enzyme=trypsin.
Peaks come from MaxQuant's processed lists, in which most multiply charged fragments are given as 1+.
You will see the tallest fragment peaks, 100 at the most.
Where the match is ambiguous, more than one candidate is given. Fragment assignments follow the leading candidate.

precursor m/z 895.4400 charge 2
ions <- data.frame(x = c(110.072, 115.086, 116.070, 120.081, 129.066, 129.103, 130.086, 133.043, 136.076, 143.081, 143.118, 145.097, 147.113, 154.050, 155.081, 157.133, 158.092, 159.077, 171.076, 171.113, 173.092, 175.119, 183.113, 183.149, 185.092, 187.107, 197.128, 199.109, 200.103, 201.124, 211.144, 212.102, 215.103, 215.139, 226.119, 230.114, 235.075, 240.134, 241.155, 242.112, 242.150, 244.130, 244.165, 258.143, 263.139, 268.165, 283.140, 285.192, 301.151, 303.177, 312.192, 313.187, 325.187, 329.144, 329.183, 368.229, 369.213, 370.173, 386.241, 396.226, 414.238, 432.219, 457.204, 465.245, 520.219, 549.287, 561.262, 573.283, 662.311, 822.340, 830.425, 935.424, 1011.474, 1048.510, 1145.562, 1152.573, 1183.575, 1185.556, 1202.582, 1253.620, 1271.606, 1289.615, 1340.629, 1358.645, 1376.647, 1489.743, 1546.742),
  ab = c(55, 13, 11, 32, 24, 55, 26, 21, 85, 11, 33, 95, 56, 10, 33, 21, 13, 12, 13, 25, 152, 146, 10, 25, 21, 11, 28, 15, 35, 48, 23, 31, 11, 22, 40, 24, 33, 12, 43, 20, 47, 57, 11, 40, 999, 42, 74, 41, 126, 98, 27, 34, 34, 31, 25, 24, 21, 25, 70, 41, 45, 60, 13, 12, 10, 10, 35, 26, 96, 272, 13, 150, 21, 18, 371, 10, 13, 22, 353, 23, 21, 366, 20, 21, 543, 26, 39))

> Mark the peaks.
175.119 [y1 +R] | 303.177 [y2 +Q] | 432.219 [y3 +E] | 561.262 [y4 +E] | 662.311 [y5 +T] | 822.340 [y6 +C[Carbamidomethyl]] | 935.424 [y7 +L] | 1048.510 [y8 +L] | 1145.562 [y9 +P] | 573.283 [y9^2+] | 1202.582 [y10 +G] | 1289.615 [y11 +S] | 1376.647 [y12 +S] | 1489.743 [y13 +L] | 1546.742 [y14 +G] | 173.092 [b2 +TA] | 244.130 [b3 +A] | 301.151 [b4 +G] | 414.238 [b5 +L] | 158.092 [y1-NH3] | 1185.556 [y10-NH3] | 1271.606 [y11-H2O] | 155.081 [b2-H2O] | 226.119 [b3-H2O] | 283.140 [b4-H2O] | 396.226 [b5-H2O] | 145.097 [a2] | 386.241 [a5] | 115.086 [internal AA-CO] | 129.066 [internal AG] | 143.081 [internal AA] | 143.118 [internal GL-CO] | 171.113 [internal GL] | 183.113 [internal LS-H2O] | 183.149 [internal PL-CO] | 200.103 [internal AAG] | 201.124 [internal LS] | 211.144 [internal PL] | 240.134 [internal GLS-H2O] | 242.112 [internal SGP] | 242.150 [internal AGL] | 258.143 [internal GLS] | 268.165 [internal GPL] | 313.187 [internal AAGL] | 329.144 [internal SSGP] | 329.183 [internal AGLS] | 133.043 [Imm-C(cam)]

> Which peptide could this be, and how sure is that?
TAAGLSSGPLLC[Carbamidomethyl]TEEQR (confident)

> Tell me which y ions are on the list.
y1, y2, y3, y4, y5, y6, y7, y8, y9, y10, y11, y12, y13 and y14.